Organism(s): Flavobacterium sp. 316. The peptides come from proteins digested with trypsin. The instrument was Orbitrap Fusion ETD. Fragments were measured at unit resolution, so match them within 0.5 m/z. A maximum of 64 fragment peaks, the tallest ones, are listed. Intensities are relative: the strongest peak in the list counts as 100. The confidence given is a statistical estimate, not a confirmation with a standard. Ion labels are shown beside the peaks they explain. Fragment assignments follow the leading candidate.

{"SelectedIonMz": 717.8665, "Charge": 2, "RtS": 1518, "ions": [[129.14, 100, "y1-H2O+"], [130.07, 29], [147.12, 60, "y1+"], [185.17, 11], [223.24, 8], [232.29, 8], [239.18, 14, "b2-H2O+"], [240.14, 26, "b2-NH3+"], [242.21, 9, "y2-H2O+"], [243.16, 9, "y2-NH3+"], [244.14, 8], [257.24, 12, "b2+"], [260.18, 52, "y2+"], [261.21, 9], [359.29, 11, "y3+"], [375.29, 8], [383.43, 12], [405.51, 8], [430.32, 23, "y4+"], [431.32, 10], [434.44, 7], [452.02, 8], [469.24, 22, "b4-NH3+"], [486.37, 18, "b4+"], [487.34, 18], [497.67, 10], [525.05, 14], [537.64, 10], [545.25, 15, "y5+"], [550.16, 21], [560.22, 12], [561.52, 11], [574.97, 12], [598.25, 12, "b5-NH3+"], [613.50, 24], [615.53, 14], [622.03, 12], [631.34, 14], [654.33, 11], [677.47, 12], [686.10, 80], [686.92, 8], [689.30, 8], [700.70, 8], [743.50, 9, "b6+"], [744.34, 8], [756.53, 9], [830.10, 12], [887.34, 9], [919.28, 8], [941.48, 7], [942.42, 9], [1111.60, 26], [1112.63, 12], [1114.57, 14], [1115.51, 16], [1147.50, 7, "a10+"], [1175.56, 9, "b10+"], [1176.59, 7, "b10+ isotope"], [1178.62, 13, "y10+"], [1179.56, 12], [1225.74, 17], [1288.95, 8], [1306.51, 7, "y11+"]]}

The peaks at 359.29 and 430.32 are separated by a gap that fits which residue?
The gap equals 71.03 and corresponds to alanine (A), which has a residue mass of 71.04.

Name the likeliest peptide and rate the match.
KQNDEKM(ox)DAVLK
Match confidence: 0.99